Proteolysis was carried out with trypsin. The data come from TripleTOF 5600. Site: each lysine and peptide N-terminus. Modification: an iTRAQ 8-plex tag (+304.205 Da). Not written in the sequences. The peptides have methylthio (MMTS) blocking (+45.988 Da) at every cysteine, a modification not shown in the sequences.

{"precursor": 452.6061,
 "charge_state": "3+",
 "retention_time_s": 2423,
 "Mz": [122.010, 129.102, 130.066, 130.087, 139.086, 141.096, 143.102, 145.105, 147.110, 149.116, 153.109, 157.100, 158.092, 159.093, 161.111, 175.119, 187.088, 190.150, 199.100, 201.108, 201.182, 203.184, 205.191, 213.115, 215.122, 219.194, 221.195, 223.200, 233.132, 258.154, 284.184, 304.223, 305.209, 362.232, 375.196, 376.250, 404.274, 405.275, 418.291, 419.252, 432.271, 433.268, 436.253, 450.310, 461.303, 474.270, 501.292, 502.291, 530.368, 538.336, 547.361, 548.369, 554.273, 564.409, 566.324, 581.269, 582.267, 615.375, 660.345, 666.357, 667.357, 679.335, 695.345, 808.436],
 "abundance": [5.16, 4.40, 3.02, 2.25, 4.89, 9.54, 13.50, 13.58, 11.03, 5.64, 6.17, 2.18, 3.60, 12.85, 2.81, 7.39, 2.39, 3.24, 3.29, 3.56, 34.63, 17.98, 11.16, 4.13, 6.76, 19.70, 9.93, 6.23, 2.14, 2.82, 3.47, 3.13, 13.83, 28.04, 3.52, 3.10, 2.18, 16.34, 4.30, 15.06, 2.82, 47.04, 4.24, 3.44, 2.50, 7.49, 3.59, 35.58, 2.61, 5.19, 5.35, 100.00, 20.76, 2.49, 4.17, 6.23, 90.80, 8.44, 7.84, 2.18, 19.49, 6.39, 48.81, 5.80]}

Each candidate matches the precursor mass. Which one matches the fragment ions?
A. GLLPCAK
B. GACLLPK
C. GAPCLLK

Answer: B

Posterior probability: 0.90
Peak annotations: 305.209 [tag ion] | 362.232 [b1] | 405.275 [a2] | 433.268 [b2] | 548.369 [y2] | 554.273 [a3] | 582.267 [b3] | 667.357 [a4] | 695.345 [b4] | 808.436 [b5]